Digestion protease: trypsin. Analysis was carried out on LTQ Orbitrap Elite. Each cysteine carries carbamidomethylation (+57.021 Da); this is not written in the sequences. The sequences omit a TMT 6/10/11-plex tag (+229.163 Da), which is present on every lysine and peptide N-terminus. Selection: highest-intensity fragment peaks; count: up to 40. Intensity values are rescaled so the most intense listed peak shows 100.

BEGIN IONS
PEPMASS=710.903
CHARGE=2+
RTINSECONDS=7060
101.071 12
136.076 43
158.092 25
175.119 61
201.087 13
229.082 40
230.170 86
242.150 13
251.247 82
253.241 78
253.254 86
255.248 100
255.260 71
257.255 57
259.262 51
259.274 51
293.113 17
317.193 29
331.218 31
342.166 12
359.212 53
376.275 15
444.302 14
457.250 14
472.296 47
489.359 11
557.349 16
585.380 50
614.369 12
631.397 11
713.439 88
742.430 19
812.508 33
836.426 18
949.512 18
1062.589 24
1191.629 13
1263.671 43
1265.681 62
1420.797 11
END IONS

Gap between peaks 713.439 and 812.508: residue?
The gap comes to 99.069. The residue that fits is valine (V), residue mass 99.068.

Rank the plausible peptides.
ELIQVYEAAR [very strong]

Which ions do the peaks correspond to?
* 175.119 = y1
* 317.193 = y3
* 836.426 = y7
* 949.512 = y8
* 1062.589 = y9
* 359.212 = b1
* 472.296 = b2
* 585.380 = b3
* 713.439 = b4
* 812.508 = b5
* 158.092 = y1-NH3
* 331.218 = a1
* 444.302 = a2
* 1420.797 = p
* 101.071 = immonium Q
* 136.076 = immonium Y
* 230.170 = cleaved tag

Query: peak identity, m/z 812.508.
mz=812.508; ion=b5; description=the first 5 residues (ELIQV), charge 1+

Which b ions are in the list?
b1, b2, b3, b4 and b5.

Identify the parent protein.
Receptor ligand binding region domain-containing protein (MGAL_10B090622, A0A8B6HC44), residues 65 to 74; it is shared, with other genes numbering 1.

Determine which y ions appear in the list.
y1, y3, y7, y8 and y9.